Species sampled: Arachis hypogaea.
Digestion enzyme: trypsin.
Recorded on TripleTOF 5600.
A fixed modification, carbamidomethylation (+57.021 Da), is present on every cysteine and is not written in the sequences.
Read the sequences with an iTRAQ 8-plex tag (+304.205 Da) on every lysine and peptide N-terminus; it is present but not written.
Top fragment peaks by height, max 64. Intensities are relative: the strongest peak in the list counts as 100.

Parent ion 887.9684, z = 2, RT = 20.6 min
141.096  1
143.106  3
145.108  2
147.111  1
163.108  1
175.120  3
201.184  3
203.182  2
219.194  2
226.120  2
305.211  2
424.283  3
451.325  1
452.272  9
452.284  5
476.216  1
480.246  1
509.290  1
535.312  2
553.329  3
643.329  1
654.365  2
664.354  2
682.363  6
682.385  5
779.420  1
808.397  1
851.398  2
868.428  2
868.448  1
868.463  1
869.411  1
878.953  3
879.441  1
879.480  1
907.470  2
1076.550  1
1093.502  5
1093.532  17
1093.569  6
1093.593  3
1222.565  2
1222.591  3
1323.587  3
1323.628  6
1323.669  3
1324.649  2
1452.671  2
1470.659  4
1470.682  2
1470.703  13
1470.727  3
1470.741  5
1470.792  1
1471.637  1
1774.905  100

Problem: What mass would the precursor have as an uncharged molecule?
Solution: Neutral mass = 2 × (m/z − 1.00728) = 1773.922 Da.

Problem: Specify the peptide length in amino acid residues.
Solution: A total of 12 residues.

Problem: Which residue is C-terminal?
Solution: R, arginine.

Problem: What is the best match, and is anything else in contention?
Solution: {"FTEPQPQYSAFR": 0.99}

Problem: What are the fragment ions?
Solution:
- y1, 175.120
- y5, 643.329
- y7, 868.428
- y9, 1093.532
- y10, 1222.591
- y11, 1323.628
- b1, 452.284
- b2, 553.329
- b3, 682.363
- b4, 779.420
- b5, 907.470
- y7-17, 851.398
- b2-18, 535.312
- b3-18, 664.354
- a1, 424.283
- a3, 654.365
- a5, 879.480
- precursor-18^2, 878.953
- precursor-17^2, 879.441
- precursor, 1774.905
- internal PQYS, 476.216
- intact tag, 305.211

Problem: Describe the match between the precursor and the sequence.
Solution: By calculation the m/z is 887.9569, which means an error of +12.9 ppm.